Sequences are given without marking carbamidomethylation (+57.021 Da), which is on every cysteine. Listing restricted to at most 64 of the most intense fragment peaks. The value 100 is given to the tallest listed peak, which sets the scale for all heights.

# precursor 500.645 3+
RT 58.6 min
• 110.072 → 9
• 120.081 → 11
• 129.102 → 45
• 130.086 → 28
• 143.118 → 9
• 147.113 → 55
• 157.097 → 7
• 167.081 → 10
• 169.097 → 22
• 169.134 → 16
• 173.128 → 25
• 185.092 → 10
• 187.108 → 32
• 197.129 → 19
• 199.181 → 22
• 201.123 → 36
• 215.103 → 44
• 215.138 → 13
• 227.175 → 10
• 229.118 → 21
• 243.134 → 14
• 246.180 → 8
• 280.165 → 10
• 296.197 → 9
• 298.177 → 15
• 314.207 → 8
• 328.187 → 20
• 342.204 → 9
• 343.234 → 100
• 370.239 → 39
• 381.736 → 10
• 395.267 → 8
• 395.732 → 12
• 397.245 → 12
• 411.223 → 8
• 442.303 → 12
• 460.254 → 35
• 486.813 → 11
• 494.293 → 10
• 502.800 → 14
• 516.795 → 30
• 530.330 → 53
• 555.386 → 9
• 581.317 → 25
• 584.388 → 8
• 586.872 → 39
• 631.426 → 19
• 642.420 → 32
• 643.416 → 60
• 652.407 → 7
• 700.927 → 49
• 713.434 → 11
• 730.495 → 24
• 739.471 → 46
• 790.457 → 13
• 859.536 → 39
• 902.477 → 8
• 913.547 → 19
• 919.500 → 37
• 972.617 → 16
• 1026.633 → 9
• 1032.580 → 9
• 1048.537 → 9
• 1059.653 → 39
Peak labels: y1-H2O (129.102) | y1-NH3 (130.086) | y1 (147.113) | a2 (187.108) | b2 (215.103) | internal-LLS-H2O (296.197) | internal-LLS (314.207) | b3 (328.187) | internal-DLL (342.204) | y8²⁺ (486.813) | y9²⁺ (530.330) | y10²⁺ (586.872) | y5 (631.426) | y11²⁺ (643.416) | y12²⁺ (700.927) | y6 (730.495) | y7 (859.536) | y8 (972.617) | y9 (1059.653)
Best match: VDLLSLEVSRIKK 99%
From protein: BEN domain-containing protein 3 (BEND3, Q5T5X7); Position in protein: 217-229

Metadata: The sample was taken from Homo sapiens. Sample details: strain: U2OS; treatment: hydroxyurea; time: 2 h; extract: His10-SUMO-2 conjugate purification (denaturing). Proteolysis was carried out with trypsin. Fragmentation = HCD.